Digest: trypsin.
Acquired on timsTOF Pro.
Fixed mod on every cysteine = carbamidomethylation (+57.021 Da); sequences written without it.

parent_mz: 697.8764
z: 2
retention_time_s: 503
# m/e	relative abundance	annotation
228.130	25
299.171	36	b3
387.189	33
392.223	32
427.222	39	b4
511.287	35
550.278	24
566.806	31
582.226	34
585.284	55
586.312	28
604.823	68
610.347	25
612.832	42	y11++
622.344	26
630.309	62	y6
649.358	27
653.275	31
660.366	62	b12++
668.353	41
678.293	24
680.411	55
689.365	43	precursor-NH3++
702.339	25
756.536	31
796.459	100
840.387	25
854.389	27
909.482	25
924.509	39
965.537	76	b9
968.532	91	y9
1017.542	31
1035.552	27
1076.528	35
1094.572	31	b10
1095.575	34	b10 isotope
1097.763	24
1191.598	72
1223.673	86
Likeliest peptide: AVQQPIKAEEKPG [90%]
PTMs: none
Calculated monoisotopic mass: 1393.7565 Da
Intensity explained: 31%
Cleavages seen: 7 of 12
Cleavage: one end was not made by the enzyme
Order not shown by the fragments: A1-V2, P5-K7, A8-E9, K11-P12